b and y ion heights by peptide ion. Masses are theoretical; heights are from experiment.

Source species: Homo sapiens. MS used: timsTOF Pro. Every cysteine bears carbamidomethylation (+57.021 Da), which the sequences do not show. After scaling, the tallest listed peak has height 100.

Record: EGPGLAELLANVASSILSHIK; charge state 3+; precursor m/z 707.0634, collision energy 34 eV
{454.2296, 58.9%} <b5>
{484.2878, 64.6%} <y4>
{797.4880, 53.9%} <y7>
{797.9618, 100.0%} <y15²⁺>
{884.5200, 24.8%} <y8>
{955.5571, 34.7%} <y9>

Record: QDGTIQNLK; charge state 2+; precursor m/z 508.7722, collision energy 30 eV
{260.1969, 85.1%} <y2>
{374.2398, 38.6%} <y3>
{502.2984, 56.2%} <y4>
{615.3824, 81.6%} <y5>
{643.3046, 66.7%} <b6>
{716.4301, 33.3%} <y6>
{773.4516, 100.0%} <y7>
{888.4785, 54.4%} <y8>

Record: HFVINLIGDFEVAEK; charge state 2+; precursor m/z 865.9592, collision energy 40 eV
{285.1346, 100.0%} <b2>
{347.1925, 28.1%} <y3>
{384.2030, 50.9%} <b3>
{446.2609, 47.9%} <y4>
{497.2871, 59.3%} <b4>
{575.3035, 6.6%} <y5>
{611.3300, 52.7%} <b5>
{722.3719, 6.6%} <y6>
{724.4141, 42.5%} <b6>
{837.4981, 31.7%} <b7>
{894.4203, 45.5%} <y8>
{1007.5044, 51.5%} <y9>
{1234.6313, 49.7%} <y11>
{1285.6576, 12.6%} <b11>
{1347.7155, 55.1%} <y12>

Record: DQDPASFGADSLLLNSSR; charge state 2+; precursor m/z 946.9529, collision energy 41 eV
{359.1198, 30.6%} <b3>
{463.2259, 34.7%} <y4>
{576.3100, 48.8%} <y5>
{614.2416, 31.1%} <b6>
{689.3940, 20.6%} <y6>
{761.3101, 14.9%} <b7>
{802.4781, 27.4%} <y7>
{889.3687, 21.0%} <b9>
{889.5101, 34.7%} <y8>
{1004.5371, 16.1%} <y9>
{1132.5957, 100.0%} <y11>
{1279.6641, 3.6%} <y12>
{1366.6962, 25.0%} <y13>

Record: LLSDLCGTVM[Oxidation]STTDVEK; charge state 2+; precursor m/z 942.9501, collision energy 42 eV
{314.2074, 39.7%} <b3>
{375.2238, 45.0%} <y3>
{429.2344, 32.8%} <b4>
{542.3184, 42.8%} <b5>
{591.2985, 34.4%} <y5>
{779.3781, 75.1%} <y7>
{860.4182, 41.3%} <b8>
{926.4135, 41.3%} <y8>
{1025.4819, 48.1%} <y9>
{1106.5221, 30.2%} <b10>
{1126.5297, 100.0%} <y10>
{1183.5511, 29.1%} <y11>
{1294.6018, 19.0%} <b12>
{1343.5818, 50.8%} <y12>
{1571.6927, 30.2%} <y14>

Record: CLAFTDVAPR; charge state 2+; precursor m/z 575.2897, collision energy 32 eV
{272.1717, 59.8%} <y2>
{274.1220, 58.8%} <b2>
{343.2088, 43.2%} <y3>
{345.1591, 71.9%} <b3>
{442.2773, 64.3%} <y4>
{492.2275, 15.1%} <b4>
{557.3042, 38.2%} <y5>
{658.3519, 65.8%} <y6>
{805.4203, 74.4%} <y7>
{876.4574, 100.0%} <y8>
{989.5414, 34.7%} <y9>

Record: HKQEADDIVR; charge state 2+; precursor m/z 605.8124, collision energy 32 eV
{502.2984, 100.0%} <y4>
{817.4050, 98.7%} <y7>
{824.3533, 67.5%} <b7>
{937.4374, 15.6%} <b8>
{945.4636, 45.5%} <y8>
{1073.5586, 55.9%} <y9>